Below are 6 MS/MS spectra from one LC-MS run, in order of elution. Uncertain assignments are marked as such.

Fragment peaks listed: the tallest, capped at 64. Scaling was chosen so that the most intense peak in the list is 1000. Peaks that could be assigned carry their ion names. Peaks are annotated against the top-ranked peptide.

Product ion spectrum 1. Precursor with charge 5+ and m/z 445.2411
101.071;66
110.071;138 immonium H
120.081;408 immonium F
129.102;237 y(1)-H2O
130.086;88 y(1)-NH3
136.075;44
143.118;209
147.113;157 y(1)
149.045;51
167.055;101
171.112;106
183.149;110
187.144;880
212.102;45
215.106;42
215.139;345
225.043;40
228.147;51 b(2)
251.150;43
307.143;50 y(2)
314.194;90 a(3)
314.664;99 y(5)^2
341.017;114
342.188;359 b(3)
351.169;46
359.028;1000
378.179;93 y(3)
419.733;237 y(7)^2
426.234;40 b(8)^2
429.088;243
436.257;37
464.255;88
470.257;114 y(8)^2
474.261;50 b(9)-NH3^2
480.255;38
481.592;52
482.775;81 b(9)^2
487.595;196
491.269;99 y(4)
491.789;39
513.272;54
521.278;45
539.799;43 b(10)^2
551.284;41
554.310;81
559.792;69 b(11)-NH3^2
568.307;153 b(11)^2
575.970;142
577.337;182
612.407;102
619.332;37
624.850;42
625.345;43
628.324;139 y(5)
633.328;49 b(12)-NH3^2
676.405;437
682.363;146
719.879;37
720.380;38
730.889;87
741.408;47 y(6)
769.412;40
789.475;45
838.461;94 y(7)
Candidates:
1) RANPNARALNGFTPLHIAC(cam)K with an M+1 precursor, confident, 99%
Elemental formula: C96H157N33O26S
Backbone bonds with an ion: 14 of 19
Protein match: Ankyrin-2 (ANK2, Q01484)
Neutral mass: 2221.169 Da (M+1 peak)

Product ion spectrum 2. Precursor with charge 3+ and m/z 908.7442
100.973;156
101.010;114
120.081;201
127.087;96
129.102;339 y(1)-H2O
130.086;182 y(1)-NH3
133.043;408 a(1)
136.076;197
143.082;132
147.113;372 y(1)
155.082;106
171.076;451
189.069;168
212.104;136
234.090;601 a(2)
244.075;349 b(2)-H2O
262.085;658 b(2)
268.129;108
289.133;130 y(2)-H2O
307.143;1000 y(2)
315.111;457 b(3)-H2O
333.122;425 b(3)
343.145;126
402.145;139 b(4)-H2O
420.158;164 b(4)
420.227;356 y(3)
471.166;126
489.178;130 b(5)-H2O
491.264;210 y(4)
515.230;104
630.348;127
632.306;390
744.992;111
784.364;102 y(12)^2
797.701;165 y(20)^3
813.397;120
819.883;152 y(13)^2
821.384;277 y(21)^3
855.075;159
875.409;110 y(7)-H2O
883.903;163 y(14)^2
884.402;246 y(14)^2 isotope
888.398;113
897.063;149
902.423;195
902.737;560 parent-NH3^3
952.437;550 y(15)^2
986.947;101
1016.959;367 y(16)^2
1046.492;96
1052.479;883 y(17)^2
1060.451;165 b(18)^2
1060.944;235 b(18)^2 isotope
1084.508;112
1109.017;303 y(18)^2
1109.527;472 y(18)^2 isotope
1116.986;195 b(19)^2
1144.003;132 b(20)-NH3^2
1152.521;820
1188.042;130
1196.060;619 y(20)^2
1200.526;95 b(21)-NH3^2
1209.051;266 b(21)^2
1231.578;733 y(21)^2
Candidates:
1) C(cam)TASSLAEHQANLRMC(cam)C(cam)ELALC(cam)K with an M+1 precursor, confident, 99%
Elemental formula: C108H183N35O37S5
Backbone bonds with an ion: 15 of 22
Protein match: Ras/Rap GTPase-activating protein SynGAP (SYNGAP1, Q96PV0)
Neutral mass: 2723.211 Da (M+1 peak)

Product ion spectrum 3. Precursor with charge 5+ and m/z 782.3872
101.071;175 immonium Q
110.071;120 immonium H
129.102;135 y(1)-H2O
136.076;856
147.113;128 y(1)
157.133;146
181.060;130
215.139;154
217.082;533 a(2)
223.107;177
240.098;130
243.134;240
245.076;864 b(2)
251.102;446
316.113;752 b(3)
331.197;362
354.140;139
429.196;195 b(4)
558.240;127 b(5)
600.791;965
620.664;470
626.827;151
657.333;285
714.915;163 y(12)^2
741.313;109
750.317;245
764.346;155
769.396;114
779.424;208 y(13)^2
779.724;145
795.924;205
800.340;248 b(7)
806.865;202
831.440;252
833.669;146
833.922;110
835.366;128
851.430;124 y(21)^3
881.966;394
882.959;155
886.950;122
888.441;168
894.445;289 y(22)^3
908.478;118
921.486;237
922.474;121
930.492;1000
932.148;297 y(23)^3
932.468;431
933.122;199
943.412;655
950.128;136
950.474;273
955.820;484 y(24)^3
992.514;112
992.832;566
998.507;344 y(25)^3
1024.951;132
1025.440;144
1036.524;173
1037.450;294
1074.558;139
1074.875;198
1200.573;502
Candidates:
1) DEALEQNIQALEENHQTQEQESLVQEDKTRKPK with an M+2 precursor, leaning, 65%
2) DEALEQNIQALEENHQTQEQ(deam)ESLVQEDKTRKPK with an M+1 precursor, doubtful, 10%
3) anything else, doubtful, 25%
Neutral mass: 3906.900 Da (M+2 peak)

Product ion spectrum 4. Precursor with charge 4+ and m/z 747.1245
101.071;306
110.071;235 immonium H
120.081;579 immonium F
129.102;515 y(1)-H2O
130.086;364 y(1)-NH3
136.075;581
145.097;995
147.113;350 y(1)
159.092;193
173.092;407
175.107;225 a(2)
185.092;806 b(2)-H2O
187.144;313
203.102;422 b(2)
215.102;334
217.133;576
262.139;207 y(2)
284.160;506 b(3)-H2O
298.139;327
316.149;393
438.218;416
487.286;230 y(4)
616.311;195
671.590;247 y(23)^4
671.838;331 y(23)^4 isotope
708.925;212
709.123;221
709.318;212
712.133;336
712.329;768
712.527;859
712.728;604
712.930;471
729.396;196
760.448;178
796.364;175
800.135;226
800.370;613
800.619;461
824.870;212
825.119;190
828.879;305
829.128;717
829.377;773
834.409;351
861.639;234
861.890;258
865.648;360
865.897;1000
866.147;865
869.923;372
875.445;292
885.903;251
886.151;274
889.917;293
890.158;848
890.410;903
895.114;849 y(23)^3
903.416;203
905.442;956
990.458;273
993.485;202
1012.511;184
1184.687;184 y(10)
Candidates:
1) TTVPC(cam)VTHAGFC(cam)C(cam)PLVVTMRPIPKDK with an M+1 precursor, tentative, 60%
2) anything else, tentative, 40%
Neutral mass: 2984.469 Da (M+1 peak)

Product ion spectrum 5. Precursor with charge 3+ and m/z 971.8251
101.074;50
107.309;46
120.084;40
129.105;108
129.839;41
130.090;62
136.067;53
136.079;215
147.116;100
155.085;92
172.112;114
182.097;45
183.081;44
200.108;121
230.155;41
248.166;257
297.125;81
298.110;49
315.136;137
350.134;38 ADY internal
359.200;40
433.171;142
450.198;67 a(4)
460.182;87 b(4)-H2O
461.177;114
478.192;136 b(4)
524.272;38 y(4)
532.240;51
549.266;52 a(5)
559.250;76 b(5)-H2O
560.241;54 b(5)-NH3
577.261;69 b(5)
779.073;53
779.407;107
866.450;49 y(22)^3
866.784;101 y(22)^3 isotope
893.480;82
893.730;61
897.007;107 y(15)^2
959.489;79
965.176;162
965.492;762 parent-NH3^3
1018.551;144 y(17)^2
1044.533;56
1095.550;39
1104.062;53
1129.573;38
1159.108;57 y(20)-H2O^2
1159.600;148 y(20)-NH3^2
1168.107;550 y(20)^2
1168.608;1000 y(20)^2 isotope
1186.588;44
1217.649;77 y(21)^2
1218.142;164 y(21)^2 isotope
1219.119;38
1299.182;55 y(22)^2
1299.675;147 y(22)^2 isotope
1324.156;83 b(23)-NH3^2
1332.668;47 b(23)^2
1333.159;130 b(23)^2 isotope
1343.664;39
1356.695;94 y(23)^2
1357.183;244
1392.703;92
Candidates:
1) QADYVPSDQDLLRC(cam)RVLTSGIFETK with an M+2 precursor, fairly confident, 90%
Elemental formula: C126H203N35O42S
Backbone bonds with an ion: 8 of 24
Protein match: Guanine nucleotide-binding protein G(s) subunit alpha isoforms short (GNAS, P63092)
Neutral mass: 2912.453 Da (M+2 peak)

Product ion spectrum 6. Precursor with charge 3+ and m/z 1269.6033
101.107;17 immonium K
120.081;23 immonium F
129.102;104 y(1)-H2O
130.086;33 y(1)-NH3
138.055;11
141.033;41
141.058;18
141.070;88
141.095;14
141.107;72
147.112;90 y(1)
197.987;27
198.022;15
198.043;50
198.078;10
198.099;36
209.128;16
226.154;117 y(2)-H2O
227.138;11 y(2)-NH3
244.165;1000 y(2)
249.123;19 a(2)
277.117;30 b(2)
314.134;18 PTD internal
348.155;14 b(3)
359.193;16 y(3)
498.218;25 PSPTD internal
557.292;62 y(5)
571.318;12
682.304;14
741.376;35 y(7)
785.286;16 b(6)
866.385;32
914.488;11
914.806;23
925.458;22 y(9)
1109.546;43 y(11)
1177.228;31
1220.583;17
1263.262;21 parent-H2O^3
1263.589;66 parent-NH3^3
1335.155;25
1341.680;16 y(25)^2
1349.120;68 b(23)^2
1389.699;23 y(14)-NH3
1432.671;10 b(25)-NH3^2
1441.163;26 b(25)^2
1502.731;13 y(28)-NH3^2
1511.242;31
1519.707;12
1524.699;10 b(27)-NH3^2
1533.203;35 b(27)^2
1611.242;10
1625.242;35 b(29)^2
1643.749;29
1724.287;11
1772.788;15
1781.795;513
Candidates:
1) FEAC(cam)NYPLELYERVRMGPSSSPIPSPSPSPTDPK with an M+1 precursor, fairly confident, 90%
Elemental formula: C168H257N43O54S2
Backbone bonds with an ion: 11 of 33
Protein match: Protein kinase C gamma type (PRKCG, P05129)
Neutral mass: 3805.788 Da (M+1 peak)

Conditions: The sample under study is from Homo sapiens. Conditions of this sample: material: brain; extract: sarkosyl-insoluble fraction; method: label-free LC-MS/MS, Q Exactive Plus. Cleavage enzyme: trypsin. Precursors were fragmented using HCD.